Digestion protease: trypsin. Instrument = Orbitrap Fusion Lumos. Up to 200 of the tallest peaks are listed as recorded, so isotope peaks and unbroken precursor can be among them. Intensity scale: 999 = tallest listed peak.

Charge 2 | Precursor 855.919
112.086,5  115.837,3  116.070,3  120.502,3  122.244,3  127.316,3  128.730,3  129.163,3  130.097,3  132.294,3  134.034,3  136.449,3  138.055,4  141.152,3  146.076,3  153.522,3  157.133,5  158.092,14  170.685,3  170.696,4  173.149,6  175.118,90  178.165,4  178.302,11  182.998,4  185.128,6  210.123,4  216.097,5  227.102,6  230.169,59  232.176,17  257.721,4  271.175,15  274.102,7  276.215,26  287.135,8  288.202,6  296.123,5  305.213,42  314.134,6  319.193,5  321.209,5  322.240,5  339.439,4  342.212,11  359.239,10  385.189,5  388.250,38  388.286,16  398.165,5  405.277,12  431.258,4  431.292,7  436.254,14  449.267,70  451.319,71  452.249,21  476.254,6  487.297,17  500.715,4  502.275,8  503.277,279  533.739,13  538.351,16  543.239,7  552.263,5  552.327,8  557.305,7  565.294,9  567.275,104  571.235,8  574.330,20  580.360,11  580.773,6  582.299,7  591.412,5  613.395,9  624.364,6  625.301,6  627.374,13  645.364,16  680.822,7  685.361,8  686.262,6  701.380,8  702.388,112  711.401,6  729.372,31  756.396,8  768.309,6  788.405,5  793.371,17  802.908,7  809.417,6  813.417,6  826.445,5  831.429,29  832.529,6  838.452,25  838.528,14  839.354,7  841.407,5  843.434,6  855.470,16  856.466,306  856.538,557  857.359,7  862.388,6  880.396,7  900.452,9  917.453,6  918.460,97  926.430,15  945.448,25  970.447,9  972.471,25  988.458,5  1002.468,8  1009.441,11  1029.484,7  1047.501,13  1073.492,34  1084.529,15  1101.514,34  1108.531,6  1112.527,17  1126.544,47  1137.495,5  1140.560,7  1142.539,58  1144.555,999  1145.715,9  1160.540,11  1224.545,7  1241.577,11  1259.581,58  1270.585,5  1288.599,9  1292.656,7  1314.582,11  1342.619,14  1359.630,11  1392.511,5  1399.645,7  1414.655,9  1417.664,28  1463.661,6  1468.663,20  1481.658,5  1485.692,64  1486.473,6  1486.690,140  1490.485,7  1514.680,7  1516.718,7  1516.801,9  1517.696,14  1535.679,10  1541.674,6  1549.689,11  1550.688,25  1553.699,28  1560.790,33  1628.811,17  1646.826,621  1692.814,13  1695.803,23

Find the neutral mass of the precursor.
Evaluating 2 × (m/z − 1.00728) gives 1709.823 Da.

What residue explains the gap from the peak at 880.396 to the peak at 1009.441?
A difference of 129.045 is observed; it matches glutamate (E), residue mass 129.043.

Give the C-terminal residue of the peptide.
R, that is, arginine.

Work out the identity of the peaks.
imm. R-NH3 (112.086) | internal-AL-CO (157.133) | y1-NH3+ (158.092) | y1+ (175.118) | internal-AL (185.128) | internal-SQ (216.097) | internal-PE (227.102) | y2-NH3+ (271.175) | internal-SEG (274.102) | internal-ASQ (287.135) | y2+ (288.202) | internal-PES-H2O (296.123) | cleaved tag (305.213) | internal-PES (314.134) | y3-NH3+ (342.212) | y3+ (359.239) | b1+ (452.249) | y4+ (487.297) | b2-CH4SO+ (503.277) | y5-NH3+ (557.305) | b2+ (567.275) | internal-PESEGA (571.235) | y5+ (574.330) | y6+ (645.364) | y7-NH3+ (685.361) | y7+ (702.388) | b4-CH4SO+ (729.372) | b4+ (793.371) | y8-H2O+ (813.417) | y8+ (831.429) | b5-H2O+ (862.388) | b5+ (880.396) | y9-H2O+ (900.452) | y9+ (918.460) | b6-CH4SO+ (945.448) | b7-CH4SO+ (1002.468) | b6+ (1009.441) | y10-H2O+ (1029.484) | y10+ (1047.501) | y11-H2O+ (1126.544) | b8+ (1137.495) | y11+ (1144.555) | b9-CH4SO+ (1160.540) | b9+ (1224.545) | y12-H2O+ (1241.577) | y12+ (1259.581) | b10-CH4SO+ (1288.599) | b11-CH4SO+ (1359.630)

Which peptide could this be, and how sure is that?
- [+304.2071]-M[+15.9949]DPESEGASQALR, probability 99%